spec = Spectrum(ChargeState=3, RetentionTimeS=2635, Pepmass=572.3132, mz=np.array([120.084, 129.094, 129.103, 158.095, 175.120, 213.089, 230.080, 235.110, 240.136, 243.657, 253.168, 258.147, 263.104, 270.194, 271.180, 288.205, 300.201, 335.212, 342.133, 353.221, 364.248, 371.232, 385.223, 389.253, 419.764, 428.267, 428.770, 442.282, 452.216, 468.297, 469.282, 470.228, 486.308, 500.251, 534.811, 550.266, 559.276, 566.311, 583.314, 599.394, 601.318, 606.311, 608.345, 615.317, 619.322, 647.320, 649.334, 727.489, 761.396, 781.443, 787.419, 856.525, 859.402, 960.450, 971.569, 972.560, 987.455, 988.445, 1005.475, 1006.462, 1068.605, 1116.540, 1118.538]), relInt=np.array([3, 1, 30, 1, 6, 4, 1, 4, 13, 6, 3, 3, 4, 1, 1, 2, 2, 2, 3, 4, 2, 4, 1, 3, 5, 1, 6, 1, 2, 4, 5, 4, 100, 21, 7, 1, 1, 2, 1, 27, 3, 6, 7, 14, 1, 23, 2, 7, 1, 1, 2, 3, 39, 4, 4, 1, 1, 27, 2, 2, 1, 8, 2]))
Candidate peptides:
#1 LRN(+0.98)DFPDEKIPTLR - confident, 99%
Modifications: deamidation on N3; Precursor error: +7.4 ppm; Backbone bonds with an ion: 12 of 13; From protein: Glycerophosphodiester phosphodiesterase 1 (GDE1, Q9NZC3); Protein positions: 145-158; Organism: Homo sapiens; Observed mass: 1713.918 Da; Order not fixed by the main ion series: L1-R2
What each peak is: 120.084 (immonium F), 158.095 (y1-NH3), 175.120 (y1), 213.089 (internal-PD), 235.110 (internal-DF-CO), 240.136 (internal-EK-H2O), 243.657 (y4(2+)), 253.168 (b2-NH3), 258.147 (internal-EK), 263.104 (internal-DF), 270.194 (b2), 271.180 (y2-NH3), 288.205 (y2), 300.201 (y5(2+)), 342.133 (internal-PDE), 353.221 (internal-EKI-H2O), 364.248 (y6(2+)), 371.232 (internal-EKI), 385.223 (b3), 389.253 (y3), 419.764 (y7-H2O(2+)), 428.770 (y7(2+)), 468.297 (y4-H2O), 469.282 (y4-NH3), 470.228 (internal-PDEK), 486.308 (y4), 500.251 (b4), 534.811 (y9(2+)), 550.266 (b9-NH3(2+)), 566.311 (precursor-H2O(3+)), 583.314 (internal-PDEKI), 599.394 (y5), 606.311 (b10-H2O(2+)), 608.345 (y10(2+)), 615.317 (b10(2+)), 619.322 (a5), 647.320 (b5), 727.489 (y6), 856.525 (y7), 859.402 (b7), 960.450 (a8), 971.569 (y8), 988.445 (b8), 1068.605 (y9), 1116.540 (b9)

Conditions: The sample material stems from Homo sapiens. Protease for the digest: trypsin. Peptide fragmentation: HCD.